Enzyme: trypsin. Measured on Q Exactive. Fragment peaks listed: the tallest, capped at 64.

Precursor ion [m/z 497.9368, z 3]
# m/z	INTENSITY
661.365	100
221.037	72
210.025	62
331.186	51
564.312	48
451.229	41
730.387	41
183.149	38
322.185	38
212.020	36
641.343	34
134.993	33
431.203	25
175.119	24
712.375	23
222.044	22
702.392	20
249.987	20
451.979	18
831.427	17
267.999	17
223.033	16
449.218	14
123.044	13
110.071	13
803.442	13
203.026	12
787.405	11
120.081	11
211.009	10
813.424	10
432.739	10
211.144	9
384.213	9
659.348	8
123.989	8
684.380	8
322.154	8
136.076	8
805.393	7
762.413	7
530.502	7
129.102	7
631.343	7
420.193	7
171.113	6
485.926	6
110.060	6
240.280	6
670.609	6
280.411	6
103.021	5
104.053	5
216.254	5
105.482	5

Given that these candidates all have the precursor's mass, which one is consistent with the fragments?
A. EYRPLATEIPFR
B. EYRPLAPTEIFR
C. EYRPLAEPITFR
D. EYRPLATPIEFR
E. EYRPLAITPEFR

Answer D: EYRPLATPIEFR. The number of matched b and y ions is 9 for A, 7 for B, 6 for C, 11 for D and 7 for E.

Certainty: 99%
Ions assigned: 175.119 = y1, 322.185 = y2, 451.229 = y3, 564.312 = y4, 661.365 = y5, 331.186 = y5²⁺, 762.413 = y6, 449.218 = b3, 659.348 = b5, 730.387 = b6, 831.427 = b7, 431.203 = b3-H2O, 641.343 = b5-H2O, 712.375 = b6-H2O, 813.424 = b7-H2O, 702.392 = a6, 803.442 = a7, 183.149 = PL-CO internal, 211.144 = PL internal, 120.081 = immonium F, 136.076 = immonium Y